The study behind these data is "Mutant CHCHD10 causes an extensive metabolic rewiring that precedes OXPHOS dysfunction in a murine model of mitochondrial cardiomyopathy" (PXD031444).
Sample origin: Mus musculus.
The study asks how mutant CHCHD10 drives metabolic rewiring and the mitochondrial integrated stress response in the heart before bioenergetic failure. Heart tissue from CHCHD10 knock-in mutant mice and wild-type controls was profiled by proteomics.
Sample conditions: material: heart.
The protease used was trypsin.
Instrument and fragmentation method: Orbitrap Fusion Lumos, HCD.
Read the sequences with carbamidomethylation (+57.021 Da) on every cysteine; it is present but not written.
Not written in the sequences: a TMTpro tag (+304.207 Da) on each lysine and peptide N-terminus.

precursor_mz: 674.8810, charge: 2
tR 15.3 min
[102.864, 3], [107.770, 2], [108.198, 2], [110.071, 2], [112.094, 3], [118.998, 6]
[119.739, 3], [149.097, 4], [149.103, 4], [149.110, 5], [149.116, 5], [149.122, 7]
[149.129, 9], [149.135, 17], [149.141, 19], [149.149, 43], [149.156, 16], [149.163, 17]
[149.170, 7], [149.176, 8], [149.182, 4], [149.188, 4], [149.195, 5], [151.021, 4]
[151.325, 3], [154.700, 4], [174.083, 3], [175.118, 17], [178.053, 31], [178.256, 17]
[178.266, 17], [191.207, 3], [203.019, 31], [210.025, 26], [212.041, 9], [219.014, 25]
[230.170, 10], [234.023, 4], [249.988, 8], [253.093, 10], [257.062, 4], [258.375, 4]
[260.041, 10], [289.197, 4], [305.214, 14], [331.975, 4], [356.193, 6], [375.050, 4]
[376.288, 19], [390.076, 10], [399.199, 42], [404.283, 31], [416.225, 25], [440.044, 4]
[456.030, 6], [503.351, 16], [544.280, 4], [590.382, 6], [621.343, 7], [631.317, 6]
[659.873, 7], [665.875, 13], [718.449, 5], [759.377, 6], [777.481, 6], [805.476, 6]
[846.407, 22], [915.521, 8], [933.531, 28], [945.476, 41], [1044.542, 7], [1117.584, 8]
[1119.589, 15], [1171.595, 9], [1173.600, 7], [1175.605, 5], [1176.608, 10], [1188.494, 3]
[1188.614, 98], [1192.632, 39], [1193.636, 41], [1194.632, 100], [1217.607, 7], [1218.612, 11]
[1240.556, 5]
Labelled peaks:
m/z 175.118: y1 +R
m/z 416.225: y4 +PGS
m/z 544.280: y5 +Q
m/z 631.317: y6 +S
m/z 759.377: y7 +Q
m/z 846.407: y8 +S
m/z 945.476: y9 +V
m/z 404.283: b1 +V
m/z 503.351: b2 +V
m/z 590.382: b3 +S
m/z 718.449: b4 +Q
m/z 805.476: b5 +S
m/z 933.531: b6 +Q
m/z 399.199: y4-NH3
m/z 915.521: b6-H2O
m/z 376.288: a1
m/z 777.481: a5
m/z 665.875: p-H2O^2+
m/z 305.214: intact tag
Peptide: VVSQSQPGSR (confidence 0.99)
Intensity explained: 27%; From protein: CLIP-associating protein 1 (Clasp1, A0A087WNW8); Position in protein: 684-693; Protein's organism: Mus musculus; Observed mass: 1347.747 Da